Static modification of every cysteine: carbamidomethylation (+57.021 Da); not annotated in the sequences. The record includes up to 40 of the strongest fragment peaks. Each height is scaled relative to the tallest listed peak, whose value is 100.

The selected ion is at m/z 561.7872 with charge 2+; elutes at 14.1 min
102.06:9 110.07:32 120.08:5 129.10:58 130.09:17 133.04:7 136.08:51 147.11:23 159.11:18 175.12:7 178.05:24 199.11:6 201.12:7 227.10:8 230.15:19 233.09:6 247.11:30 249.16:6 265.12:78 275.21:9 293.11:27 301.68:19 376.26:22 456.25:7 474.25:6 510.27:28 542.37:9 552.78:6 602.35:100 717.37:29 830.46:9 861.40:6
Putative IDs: {"EYIDPETKK": "near certain, 99%"}
Mods: none
Calculated monoisotopic mass: 1121.5605 Da
Explained intensity: 72%
Bond coverage: 6 of 8
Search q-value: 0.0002
Observed mass: 1121.560 Da
Residues whose order the peaks leave open: E1-Y2, P5-E6
Assigned peaks: a1 (102.06), y1-H2O (129.10), y1-NH3 (130.09), immonium Y (136.08), y1 (147.11), int PE-CO (199.11), int PE (227.10), int TK (230.15), a2 (265.12), y2 (275.21), b2 (293.11), y5^2 (301.68), y3 (376.26), int PETK (456.25), precursor-H2O^2 (552.78), y5 (602.35), y6 (717.37), y7 (830.46)

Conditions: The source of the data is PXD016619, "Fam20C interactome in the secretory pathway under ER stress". Taxon: Homo sapiens. Sample details: strain: HepG2; material: cells; genotype: FLAG-tagged Fam20C overexpression; extract: anti-FLAG immunoprecipitation, in-gel digest. Proteolysis was carried out with trypsin. The measurements used Q Exactive as the mass spectrometer and HCD for fragmentation.